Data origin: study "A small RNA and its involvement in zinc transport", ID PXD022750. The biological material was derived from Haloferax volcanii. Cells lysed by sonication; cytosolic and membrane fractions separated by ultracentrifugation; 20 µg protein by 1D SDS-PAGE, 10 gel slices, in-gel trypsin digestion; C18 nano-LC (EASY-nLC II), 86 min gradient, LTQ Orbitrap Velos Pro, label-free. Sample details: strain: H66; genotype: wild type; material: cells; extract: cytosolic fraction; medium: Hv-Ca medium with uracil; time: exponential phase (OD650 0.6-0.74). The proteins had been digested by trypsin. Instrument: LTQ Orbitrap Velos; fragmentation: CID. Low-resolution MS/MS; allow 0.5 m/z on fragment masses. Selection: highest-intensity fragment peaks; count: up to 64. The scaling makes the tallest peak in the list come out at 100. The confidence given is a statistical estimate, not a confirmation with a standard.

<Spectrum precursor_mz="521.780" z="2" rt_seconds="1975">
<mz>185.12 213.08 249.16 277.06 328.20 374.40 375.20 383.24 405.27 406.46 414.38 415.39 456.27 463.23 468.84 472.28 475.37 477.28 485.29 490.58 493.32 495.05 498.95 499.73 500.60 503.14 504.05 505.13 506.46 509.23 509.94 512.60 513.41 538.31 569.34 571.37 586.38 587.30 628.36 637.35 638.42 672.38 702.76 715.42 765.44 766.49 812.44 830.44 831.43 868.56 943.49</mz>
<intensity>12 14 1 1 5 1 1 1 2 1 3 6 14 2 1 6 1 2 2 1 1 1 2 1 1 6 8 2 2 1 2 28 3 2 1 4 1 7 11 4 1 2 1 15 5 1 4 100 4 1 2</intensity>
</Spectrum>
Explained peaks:
y4	456.27
y5 +D	571.37
y6 +G	628.36
y7 +S	715.42
y8 +D	830.44
b2 +VI	213.08
b3 +D	328.20
b4 +S	415.39
b5 +G	472.28
b6 +D	587.30
y8-18	812.44
y9-18(2+)	463.23
a2	185.12
parent-18(2+)	512.60
y8 M+1	831.43
Peptide matches:
  VIDSGDPLAR: 99%
Elemental formula: C44H75N13O16; Intensity explained: 77%; Bonds covered: 5 of 9; From protein: M48 family metalloprotease (JK351_17645, A0A8T5CSE8); Residues: 205-214; Organism: Haloferax volcanii; Order not fixed by the main ion series: V1-I2, P7-R10